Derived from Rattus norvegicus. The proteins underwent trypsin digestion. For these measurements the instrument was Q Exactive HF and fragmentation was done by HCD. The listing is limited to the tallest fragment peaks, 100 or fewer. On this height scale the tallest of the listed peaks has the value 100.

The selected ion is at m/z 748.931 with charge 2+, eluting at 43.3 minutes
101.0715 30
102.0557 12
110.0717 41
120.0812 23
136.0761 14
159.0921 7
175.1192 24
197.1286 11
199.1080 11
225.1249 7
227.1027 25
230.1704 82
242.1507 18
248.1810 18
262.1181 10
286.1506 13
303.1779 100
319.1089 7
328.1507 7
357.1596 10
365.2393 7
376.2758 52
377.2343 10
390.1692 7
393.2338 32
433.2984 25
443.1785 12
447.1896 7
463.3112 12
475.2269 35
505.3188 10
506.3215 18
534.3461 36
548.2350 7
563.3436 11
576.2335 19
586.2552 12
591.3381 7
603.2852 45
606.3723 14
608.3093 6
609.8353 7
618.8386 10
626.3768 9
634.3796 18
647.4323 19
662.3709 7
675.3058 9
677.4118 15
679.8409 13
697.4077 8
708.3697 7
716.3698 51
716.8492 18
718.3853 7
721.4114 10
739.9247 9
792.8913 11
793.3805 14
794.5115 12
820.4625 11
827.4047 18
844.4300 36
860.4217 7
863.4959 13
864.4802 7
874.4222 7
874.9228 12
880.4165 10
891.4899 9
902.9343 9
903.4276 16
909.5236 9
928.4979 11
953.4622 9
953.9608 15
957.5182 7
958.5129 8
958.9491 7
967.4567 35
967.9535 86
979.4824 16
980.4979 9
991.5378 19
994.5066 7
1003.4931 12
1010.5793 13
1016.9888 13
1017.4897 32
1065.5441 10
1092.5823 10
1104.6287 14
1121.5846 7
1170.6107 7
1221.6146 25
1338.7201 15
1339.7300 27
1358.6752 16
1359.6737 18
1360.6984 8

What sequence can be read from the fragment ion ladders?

Converting the precursor at m/z 748.931 (2+) to neutral mass gives 1495.847 Da.

We read the y series from the C-terminus, starting from water plus a proton (19.018):
y1 376.2758: +357.2580 = K(+229.16)
y2 505.3188: +129.0430 = E
y3 606.3723: +101.0535 = T
y4 677.4118: +71.0395 = A
y5 863.4959: +186.0841 = W
y(n) 991.5378: +128.0419 = possibly Q, or A + G
y(n) 1104.6287: +113.0909 = L/I
Taking the last y ion from MH+ leaves 392.23 = Y with the terminal +229.16

b series (read from the N-terminus; start 1.007, a proton):
b1 393.2338: +392.2265 = Y with the terminal +229.16
b2 506.3215: +113.0877 = L/I
b3 563.3436: +57.0221 = G
b4 634.3796: +71.0360 = A
b5 820.4625: +186.0829 = W
b6 891.4899: +71.0274 = A
b8 1121.5846: +230.0947 = possibly E + T, or M + V
Remaining mass between the last b ion and MH+ - H2O: 357.26 = K(+229.16)

Spectrum assigned to (+229.16)-YLGAWATEK(+229.16) (calc. 1495.844 Da). The mass differences alone cannot distinguish L from I.

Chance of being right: 99%
What each peak is: 230.1704 = cleaved tag, 376.2758 = y1+, 393.2338 = b1+, 991.5378 = y7+, 634.3796 = b4+, 506.3215 = b2+, 677.4118 = y4+, 136.0761 = immonium Y, 606.3723 = y3+, 1104.6287 = y8+, 863.4959 = y5+, 102.0557 = immonium E, 563.3436 = b3+, 820.4625 = b5+, 505.3188 = y2+, 891.4899 = b6+, 739.9247 = prec-H2O++, 365.2393 = a1+, 1121.5846 = b8+, 159.0921 = immonium W
Probable second peptide in the scan: (+229.16)-FAC(+57.02)NGTVIEHPEYGEVIQLQGDQR (4+, m/z 748.12): 175.1192 = y1+, 303.1779 = y2+, 475.2269 = y4+, 603.2852 = y5+, 608.3093 = b3+, 716.3698 = y6+, 844.4300 = y7+, 880.4165 = b6+, 957.5182 = y8+, 1092.5823 = b8+, 1221.6146 = b9+, 1358.6752 = b10+